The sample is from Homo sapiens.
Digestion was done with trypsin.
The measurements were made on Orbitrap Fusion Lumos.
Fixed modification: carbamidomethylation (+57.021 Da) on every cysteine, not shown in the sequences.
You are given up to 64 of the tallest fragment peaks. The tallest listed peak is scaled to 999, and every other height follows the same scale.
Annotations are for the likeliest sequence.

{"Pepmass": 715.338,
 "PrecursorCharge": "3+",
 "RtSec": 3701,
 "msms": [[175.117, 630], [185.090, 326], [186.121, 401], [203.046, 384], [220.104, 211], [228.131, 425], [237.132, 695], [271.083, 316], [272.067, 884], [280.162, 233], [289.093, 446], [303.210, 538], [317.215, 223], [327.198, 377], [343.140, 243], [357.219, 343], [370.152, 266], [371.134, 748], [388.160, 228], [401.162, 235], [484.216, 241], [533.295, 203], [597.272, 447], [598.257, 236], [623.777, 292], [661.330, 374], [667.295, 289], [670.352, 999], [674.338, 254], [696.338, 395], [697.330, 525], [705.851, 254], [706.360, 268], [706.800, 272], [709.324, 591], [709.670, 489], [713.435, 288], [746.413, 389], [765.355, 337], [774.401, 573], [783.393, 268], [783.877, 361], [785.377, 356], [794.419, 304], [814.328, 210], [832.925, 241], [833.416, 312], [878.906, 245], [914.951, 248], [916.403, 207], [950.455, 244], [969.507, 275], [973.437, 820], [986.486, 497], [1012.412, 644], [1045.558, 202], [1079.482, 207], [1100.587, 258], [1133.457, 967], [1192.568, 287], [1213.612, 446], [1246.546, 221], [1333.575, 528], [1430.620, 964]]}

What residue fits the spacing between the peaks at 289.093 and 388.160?
The distance between the peaks is 99.067, which fits the residue mass of valine (V), 99.068.

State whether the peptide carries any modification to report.
No reportable modification.

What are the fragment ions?
y5 670.352, y9 1133.457, y12 1430.620, b2-NH3 272.067, y8 973.437, b3-NH3 371.134, y1 175.117, prec-H2O(3+) 709.324, y2 303.210, y11 1333.575, b6-NH3 697.330, b5-H2O 597.272, b2 289.093, IN internal 228.131, b6-H2O 696.338, VIN internal 327.198, y6 785.377, y13(2+) 765.355, PS internal 185.090, b2-H2O 271.083, y10(2+) 623.777, y11(2+) 667.295, b3-H2O 370.152, y15(2+) 878.906, b4-NH3 484.216, b5-NH3 598.257, b3 388.160, y10 1246.546, y4 533.295

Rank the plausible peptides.
QCVINVPSLCGMDHTEKR (prob. 0.99)

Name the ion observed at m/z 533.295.
m/z 533.295 is y4: the last 4 residues (TEKR), charge 1+.